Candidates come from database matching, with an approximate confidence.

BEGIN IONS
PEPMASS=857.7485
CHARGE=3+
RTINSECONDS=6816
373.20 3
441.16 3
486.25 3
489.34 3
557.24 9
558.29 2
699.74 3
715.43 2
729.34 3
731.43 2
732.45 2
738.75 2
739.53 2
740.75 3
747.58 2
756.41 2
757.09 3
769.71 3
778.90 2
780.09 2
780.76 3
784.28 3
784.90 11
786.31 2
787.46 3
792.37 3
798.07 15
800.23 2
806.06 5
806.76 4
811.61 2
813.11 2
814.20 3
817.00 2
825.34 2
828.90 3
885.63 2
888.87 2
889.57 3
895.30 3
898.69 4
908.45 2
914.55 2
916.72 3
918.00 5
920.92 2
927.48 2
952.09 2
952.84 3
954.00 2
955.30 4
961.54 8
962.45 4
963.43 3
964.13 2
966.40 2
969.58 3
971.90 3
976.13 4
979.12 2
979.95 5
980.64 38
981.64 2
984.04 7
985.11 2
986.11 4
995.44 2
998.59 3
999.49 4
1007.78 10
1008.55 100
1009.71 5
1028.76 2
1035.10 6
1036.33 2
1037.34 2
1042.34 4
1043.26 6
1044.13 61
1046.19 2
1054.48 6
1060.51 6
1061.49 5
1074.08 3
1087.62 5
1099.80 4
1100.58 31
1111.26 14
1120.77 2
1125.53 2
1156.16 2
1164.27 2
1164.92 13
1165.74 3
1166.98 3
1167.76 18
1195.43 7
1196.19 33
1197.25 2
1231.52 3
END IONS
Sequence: DGAELAPEMVEKAGLVDDLEHLGY
Match probability: 90%
Runners-up: none
PTMs: none
Share of listed intensity explained: 11%
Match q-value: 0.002
Protein match: Arginase (aru1, Q10066)
Position in protein: 38-61
Taxon: Schizosaccharomyces pombe
Measured neutral mass: 2570.224 Da
Order not shown by the fragments: D1-A3, P7-M9, V10-L15, D17-E20, H21-Y24
Peak labels: 1164.92 is y21^2+ | 1007.78 is y18^2+ | 557.24 is b6 | 961.54 is y8 | 1060.51 is y9 | 1061.49 is y9 M+1 | 962.45 is y8 M+1 | 486.25 is b5 | 489.34 is y4 | 373.20 is b4 | 558.29 is b6 M+1 | 914.55 is b9

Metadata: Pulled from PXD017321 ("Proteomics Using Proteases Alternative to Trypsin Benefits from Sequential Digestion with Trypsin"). This one is from Schizosaccharomyces pombe OY26. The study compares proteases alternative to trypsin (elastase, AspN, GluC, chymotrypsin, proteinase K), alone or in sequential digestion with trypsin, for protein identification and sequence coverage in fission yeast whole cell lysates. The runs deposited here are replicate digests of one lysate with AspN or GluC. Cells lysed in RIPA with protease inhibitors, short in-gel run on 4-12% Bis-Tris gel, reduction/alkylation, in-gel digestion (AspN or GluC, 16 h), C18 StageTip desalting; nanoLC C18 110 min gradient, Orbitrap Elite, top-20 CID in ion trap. Sample details: strain: oy26; material: whole cell lysate; extract: in-gel digest with AspN. Proteins were subjected to digestion with Asp-N. Run on LTQ Orbitrap Elite, fragmented with CID. The fragment scans are low resolution (about ±0.5 m/z).